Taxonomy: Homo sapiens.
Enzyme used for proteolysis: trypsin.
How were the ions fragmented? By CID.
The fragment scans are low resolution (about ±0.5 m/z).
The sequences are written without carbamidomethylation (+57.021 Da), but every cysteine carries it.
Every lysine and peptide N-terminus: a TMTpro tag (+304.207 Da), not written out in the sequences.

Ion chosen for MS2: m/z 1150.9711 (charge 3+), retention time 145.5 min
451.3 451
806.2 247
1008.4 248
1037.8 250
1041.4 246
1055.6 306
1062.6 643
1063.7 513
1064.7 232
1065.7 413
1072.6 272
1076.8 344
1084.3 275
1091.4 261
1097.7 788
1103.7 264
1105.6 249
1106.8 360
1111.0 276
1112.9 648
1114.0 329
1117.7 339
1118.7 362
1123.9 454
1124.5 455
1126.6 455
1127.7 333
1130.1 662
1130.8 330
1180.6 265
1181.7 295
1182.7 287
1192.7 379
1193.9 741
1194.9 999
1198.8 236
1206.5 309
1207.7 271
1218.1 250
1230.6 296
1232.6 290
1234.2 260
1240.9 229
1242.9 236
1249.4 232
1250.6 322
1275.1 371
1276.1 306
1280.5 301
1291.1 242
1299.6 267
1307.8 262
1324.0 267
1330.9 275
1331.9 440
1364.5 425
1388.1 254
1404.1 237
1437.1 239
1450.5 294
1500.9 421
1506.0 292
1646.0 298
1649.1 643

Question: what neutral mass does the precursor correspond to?
Evaluating 3 × (m/z − 1.00728) gives 3449.891 Da.

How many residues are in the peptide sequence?
The peptide has 23 residues.

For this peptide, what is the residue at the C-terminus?
Lysine, written K.

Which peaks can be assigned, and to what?
451.3 (y1) | 1192.7 (y8) | 1307.8 (y9) | 1193.9 (y16²⁺) | 1065.7 (b7) | 806.2 (b9²⁺) | 1008.4 (b13²⁺) | 1072.6 (b14²⁺) | 1130.1 (b15²⁺) | 1194.9 (b16²⁺) | 1299.6 (b18²⁺) | 1364.5 (b19²⁺) | 1450.5 (b21²⁺) | 1500.9 (b22²⁺) | 1234.2 (b17-H2O²⁺)

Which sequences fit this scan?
{"QFEGLADKLSFGLEDEPLETATK": "firm, 99%"}